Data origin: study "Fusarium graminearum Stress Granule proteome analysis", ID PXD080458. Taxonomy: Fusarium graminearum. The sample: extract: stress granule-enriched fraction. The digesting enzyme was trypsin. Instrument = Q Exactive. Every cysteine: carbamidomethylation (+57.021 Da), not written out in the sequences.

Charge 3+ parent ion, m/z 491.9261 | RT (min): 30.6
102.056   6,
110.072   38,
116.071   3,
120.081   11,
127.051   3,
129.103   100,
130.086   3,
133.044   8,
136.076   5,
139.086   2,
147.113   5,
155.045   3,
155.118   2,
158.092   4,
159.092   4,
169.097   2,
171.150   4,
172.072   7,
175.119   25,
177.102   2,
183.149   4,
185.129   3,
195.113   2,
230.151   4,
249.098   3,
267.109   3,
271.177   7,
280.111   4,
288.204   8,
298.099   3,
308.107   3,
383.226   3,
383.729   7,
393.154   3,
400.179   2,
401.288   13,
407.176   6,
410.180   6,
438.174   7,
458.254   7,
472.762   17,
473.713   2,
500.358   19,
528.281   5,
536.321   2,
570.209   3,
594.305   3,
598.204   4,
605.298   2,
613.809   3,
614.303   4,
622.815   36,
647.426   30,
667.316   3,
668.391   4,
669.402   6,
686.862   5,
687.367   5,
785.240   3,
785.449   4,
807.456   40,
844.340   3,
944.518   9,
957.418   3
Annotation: y1 +R 175.12; y2 +L 288.20; y3 +I 401.29; y4 +V 500.36; y5 +F 647.43; y6 +C 807.46; y7 +H 944.52; y7++ 472.76; y9++ +NE 594.31; y10++ +G 622.82; y11++ +K 686.86; b2 +TK 230.15; b6 667.32; y1-NH3 158.09; y2-NH3 271.18; y8-H2O++ 528.28; y10-H2O++ 613.81; y10-NH3++ 614.30; GN internal 172.07; EH-H2O internal 249.10; EH internal 267.11; CF-CO internal 280.11; HC internal 298.10; CF internal 308.11; CFV internal 407.18; GNEH internal 438.17; immonium E 102.06; immonium H 110.07; immonium F 120.08; immonium C(cam) 133.04; y11++ isotope 687.37
Potential peptides: {"TKGNEHCFVILR": "99%"}
PTMs: only the fixed ones; Elemental formula: C64H104N20O18S; Theoretical neutral mass: 1472.7558 Da; Intensity explained: 61%; Bond coverage: 10 of 11; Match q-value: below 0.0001; Protein: Phospho-2-dehydro-3-deoxyheptonate aldolase (FUG_LOCUS829, A0A4E9D1C3); Protein's organism: Gibberella zeae; Precursor neutral mass: 1472.756 Da